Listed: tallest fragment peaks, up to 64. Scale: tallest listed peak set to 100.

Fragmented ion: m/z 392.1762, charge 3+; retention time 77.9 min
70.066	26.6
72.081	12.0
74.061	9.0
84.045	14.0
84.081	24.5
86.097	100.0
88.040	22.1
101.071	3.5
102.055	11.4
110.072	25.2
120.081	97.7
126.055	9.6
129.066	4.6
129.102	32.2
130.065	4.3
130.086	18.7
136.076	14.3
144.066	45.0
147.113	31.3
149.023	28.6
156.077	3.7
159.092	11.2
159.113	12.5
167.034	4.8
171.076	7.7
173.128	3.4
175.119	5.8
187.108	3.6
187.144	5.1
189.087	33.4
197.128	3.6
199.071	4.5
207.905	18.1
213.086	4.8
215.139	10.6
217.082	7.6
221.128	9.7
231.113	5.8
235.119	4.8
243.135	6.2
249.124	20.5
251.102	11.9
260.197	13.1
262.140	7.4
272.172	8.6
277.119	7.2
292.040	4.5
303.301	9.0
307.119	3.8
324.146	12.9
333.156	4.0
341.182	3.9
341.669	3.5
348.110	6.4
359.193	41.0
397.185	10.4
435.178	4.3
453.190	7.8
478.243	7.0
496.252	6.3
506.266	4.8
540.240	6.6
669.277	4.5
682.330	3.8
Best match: DTFEWHPDK - almost certain
PTMs: none; Calculated monoisotopic mass: 1173.5091 Da; Precursor mass error: -2.0 ppm; Share of listed intensity explained: 58%; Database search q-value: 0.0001; Protein's organism: Mus musculus; Stretches of unproven order: D1-T2, F3-E4
Peak labels:
y1	147.113
y1²⁺	74.061
y2	262.140
y3	359.193
y4	496.252
y5	682.330
y5²⁺	341.669
b2	217.082
y1-H2O	129.102
y1-NH3	130.086
y3-H2O	341.182
y4-H2O	478.243
y5-NH3²⁺	333.156
y6-H2O²⁺	397.185
b2-H2O	199.071
a1	88.040
a2	189.087
int(PD)	213.086
int(TF-CO)	221.128
int(TF-H2O)	231.113
int(HP)	235.119
int(TF)	249.124
int(FE)	277.119
int(WH)	324.146
int(EWH-H2O)	435.178
int(EWH)	453.190
imm(P)	70.066
imm(E-H2O)	84.045
imm(K-NH3)	84.081
imm(E)	102.055
imm(H)	110.072
imm(F)	120.081
imm(W)	159.092

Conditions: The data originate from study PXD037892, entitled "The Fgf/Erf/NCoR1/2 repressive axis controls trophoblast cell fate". The biological source of the sample is Mus musculus. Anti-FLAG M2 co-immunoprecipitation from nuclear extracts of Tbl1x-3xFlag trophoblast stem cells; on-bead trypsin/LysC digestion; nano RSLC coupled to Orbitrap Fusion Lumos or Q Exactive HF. The sample: strain: TSGFP trophoblast stem cell line; material: trophoblast stem cells; genotype: Tbl1x-3xFlag overexpression; treatment: PD0325901; dose: 3 µM; extract: anti-FLAG co-immunoprecipitation of nuclear extract, on-bead digest; method: Q Exactive HF. The proteins had been digested by trypsin. Fragmented using HCD.